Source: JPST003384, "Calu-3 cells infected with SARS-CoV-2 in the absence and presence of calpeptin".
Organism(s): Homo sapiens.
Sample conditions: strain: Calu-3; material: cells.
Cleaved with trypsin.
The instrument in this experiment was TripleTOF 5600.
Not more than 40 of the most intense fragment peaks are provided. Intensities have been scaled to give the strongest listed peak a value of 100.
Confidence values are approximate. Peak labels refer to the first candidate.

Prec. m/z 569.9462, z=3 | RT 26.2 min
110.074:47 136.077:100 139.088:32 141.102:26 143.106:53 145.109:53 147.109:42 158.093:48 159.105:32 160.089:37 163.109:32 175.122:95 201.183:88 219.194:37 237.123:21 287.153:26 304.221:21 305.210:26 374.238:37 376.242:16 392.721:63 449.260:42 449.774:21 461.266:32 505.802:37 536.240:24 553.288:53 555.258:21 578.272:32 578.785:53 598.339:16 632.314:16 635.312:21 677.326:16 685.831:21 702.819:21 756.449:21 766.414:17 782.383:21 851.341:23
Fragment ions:
- y(1), 175.122
- b(7)++, 578.272
- b(8)++, 635.312
- b(9)++, 685.831
- y(1)-NH3, 158.093
- y(4)-NH3, 536.240
- b(2)-H2O, 461.266
- b(9)-NH3++, 677.326
- a(3), 598.339
- Imm-Y, 136.077
- intact tag, 305.210
Sequences that fit:
1) [+304.2054]-SSFREEDNTYR, probability 90%
Modified residues: an iTRAQ 8-plex tag on the N-terminus; Molecular formula: C65[13C]7H110N21[15N]O26; Calculated mass: 1706.8167 Da; Cleavages seen: 4 of 10; Species: Homo sapiens; Order taken from the database: S1-D7